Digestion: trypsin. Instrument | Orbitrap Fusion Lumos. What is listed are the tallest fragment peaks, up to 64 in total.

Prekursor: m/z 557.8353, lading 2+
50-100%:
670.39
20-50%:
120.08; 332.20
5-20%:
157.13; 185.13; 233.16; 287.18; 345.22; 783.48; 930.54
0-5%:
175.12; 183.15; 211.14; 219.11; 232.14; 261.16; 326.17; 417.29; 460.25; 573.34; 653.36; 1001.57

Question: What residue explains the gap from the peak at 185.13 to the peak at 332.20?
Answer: Subtraction gives 147.07, which matches the residue mass of phenylalanine (F) (147.07).

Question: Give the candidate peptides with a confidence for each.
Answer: LAFLPLDLGR
Confidence in the match: near certain

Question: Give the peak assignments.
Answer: y1 = 175.12 | y2 = 232.14 | y3 = 345.22 | y4 = 460.25 | y5 = 573.34 | y5 2+ = 287.18 | y6 = 670.39 | y7 = 783.48 | y8 = 930.54 | y9 = 1001.57 | b2 = 185.13 | b3 = 332.20 | y6-NH3 = 653.36 | a2 = 157.13 | internal-LP-CO = 183.15 | internal-LP = 211.14 | internal-AF = 219.11 | internal-FL-CO = 233.16 | internal-FL = 261.16 | internal-PLD = 326.17 | immonium F = 120.08

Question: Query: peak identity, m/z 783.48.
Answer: The ion observed at m/z 783.48 is y7. It represents the last 7 residues (LPLDLGR), charge 1+.

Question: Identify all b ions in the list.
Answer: b2 and b3.